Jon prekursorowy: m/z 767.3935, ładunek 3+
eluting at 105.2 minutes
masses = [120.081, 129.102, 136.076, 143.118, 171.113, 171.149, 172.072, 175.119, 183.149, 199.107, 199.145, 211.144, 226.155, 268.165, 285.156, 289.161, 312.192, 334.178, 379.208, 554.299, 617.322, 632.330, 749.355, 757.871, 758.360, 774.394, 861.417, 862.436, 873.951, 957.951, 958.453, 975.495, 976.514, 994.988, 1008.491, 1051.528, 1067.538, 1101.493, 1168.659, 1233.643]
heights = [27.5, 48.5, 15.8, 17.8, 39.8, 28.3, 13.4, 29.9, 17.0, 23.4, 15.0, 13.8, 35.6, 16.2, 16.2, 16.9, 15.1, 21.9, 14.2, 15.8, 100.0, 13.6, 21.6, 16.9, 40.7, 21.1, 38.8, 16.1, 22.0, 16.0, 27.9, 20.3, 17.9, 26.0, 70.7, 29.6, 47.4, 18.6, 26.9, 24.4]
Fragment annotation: 120.08 imm(F) | 171.11 a2 | 175.12 y1 | 183.15 internal PL-CO | 199.11 b2 | 211.14 internal PL | 226.16 internal PK | 289.16 y2 | 312.19 b3 | 554.30 b5 | 617.32 y10^2 | 774.39 y6 | 861.42 y7 | 873.95 y15^2 | 994.99 y17^2 | 1008.49 y8 | 1051.53 y18^2 | 1067.54 b10 | 1233.64 y10
ID: TPLNQALVDDPKFSGWLENR 90%
Precursor error: -0.4 ppm | Explained intensity: 58% | Bond coverage: 9 of 19

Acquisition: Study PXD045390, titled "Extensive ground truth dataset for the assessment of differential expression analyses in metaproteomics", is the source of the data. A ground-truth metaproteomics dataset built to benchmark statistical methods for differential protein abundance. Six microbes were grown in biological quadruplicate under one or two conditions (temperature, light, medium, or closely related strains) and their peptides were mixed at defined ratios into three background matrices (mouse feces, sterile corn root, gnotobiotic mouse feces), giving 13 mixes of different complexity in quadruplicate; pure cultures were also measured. The digesting enzyme was trypsin. Peptides were fragmented with HCD and the spectra were recorded on Orbitrap Exploris 480.